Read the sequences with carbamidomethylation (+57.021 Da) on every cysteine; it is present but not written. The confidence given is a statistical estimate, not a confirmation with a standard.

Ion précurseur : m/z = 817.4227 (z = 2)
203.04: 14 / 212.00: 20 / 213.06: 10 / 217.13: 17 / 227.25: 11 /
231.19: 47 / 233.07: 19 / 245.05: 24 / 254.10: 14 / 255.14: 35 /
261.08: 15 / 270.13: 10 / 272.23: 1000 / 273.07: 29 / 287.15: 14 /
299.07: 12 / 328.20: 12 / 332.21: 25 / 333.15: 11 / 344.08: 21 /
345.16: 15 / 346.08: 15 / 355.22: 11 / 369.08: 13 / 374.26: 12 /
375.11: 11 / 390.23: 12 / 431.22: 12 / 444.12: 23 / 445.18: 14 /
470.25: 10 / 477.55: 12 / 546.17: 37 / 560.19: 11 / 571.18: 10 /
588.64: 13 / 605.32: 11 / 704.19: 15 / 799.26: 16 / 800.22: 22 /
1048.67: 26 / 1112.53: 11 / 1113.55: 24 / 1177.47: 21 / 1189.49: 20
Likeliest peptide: AIFLN[+0.9840]SGAEAVENAVK (0.50)
Annotation: 1189.49 is y(12), 332.21 is b(3)

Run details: The sample was prepared from Bacillus subtilis subsp. subtilis NCIB 3610 = ATCC 6051 = DSM 10. Conditions of this sample: strain: NCIB 3610; material: pellicle biofilm cells; time: 32 h. Proteins were proteolysed with trypsin. For these spectra the fragmentation method was HCD. Fragment tolerance: 0.5 m/z.